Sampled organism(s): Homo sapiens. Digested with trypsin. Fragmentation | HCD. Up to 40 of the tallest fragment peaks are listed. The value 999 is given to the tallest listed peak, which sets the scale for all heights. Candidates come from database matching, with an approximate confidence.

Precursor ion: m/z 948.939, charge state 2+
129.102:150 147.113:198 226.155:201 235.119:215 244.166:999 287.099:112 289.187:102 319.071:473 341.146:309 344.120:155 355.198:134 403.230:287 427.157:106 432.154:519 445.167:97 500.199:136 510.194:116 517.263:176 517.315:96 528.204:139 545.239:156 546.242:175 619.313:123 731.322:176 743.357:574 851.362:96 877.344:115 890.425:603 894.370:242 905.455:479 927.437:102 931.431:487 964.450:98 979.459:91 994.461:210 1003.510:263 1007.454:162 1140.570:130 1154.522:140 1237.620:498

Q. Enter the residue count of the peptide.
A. 18 residues long.

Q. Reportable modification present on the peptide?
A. Yes. Modification entry: carbamylation on the N-terminus.

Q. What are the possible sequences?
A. [Carbamyl]-GEGGTTNPHIFPEGSEPK [confident]

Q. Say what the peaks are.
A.
* 129.10 = y1-H2O+
* 147.11 = y1+
* 226.16 = y2-H2O+
* 235.12 = internal PH
* 244.17 = y2+
* 287.10 = b3+
* 344.12 = b4+
* 355.20 = y3-H2O+
* 427.16 = b5-H2O+
* 445.17 = b5+
* 500.20 = internal PEGSE
* 517.26 = y5+
* 528.20 = b6-H2O+
* 619.31 = y11++
* 743.36 = y7+
* 877.34 = b9-NH3+
* 890.43 = y8+
* 894.37 = b9+
* 979.46 = a10+
* 1003.51 = y9+
* 1007.45 = b10+
* 1140.57 = y10+
* 1154.52 = b11+
* 1237.62 = y11+

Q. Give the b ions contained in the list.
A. b3, b4, b5, b9, b10 and b11.

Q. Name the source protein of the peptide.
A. Ubiquitin thioesterase OTUB1 (OTUB1, Q96FW1), residues 239 to 256.